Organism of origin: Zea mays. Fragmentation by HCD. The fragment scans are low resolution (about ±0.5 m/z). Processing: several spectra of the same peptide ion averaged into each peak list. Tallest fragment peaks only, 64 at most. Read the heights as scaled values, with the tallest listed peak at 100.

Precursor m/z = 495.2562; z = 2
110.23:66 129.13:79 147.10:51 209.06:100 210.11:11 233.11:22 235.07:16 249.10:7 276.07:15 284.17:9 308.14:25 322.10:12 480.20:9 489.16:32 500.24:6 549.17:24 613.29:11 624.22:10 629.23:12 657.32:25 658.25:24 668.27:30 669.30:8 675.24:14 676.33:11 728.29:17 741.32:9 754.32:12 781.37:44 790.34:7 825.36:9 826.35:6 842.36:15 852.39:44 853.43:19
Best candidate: HALTGSFEK (almost certain, 99%)
Chemical formula: C44H68N12O14 | Theoretical neutral mass: 988.4978 Da | Explained intensity: 56% | Backbone bonds with an ion: 6 of 8 | Order taken from the database: T4-G5, S6-F7
Annotation:
- 209.06: b2
- 129.13: y1-H2O
- 147.10: y1
- 852.39: y8
- 781.37: y7
- 668.27: y6
- 549.17: y5-H2O or b6-H2O
- 853.43: y8 13C
- 276.07: y2
- 322.10: b3
- 825.36: b8-H2O
- 284.17: y5++ or b6++
- 480.20: b5
- 669.30: y6 13C